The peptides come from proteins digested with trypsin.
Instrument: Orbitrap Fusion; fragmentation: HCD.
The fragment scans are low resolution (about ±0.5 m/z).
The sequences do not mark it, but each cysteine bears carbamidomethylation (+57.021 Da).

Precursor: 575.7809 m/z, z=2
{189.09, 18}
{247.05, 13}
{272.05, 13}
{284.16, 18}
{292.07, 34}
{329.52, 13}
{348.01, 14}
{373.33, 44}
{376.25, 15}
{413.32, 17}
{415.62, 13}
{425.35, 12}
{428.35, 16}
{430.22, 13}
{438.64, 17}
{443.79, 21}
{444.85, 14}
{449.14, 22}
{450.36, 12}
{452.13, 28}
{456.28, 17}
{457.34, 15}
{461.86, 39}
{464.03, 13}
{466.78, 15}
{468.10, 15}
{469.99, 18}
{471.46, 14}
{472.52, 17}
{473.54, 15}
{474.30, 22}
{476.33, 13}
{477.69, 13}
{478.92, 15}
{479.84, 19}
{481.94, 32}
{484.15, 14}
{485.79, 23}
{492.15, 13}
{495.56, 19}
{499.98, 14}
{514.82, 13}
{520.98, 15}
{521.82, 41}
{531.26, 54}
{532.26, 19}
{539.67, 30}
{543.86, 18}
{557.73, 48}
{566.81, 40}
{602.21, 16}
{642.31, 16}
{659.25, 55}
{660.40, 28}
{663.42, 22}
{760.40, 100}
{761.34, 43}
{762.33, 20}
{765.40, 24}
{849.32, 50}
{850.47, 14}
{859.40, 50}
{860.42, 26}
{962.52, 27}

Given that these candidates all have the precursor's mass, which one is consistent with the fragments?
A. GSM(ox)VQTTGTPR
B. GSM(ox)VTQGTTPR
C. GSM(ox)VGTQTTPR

GSM(ox)VTQGTTPR, listed as B.

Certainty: 99%
Peaks accounted for: 760.40 -> y7 | 659.25 -> y6 | 531.26 -> y5 | 859.40 -> y8 | 373.33 -> y3 | 761.34 -> y7 iso1 | 566.81 -> prec-H2O 2+ | 292.07 -> b3 | 660.40 -> y6 iso1 | 860.42 -> y8 iso1 | 474.30 -> y4 | 532.26 -> y5 iso1 | 456.28 -> y4-H2O | 642.31 -> y6-NH3 | 602.21 -> b6-H2O | 492.15 -> b5 | 430.22 -> y8 2+ | 272.05 -> y2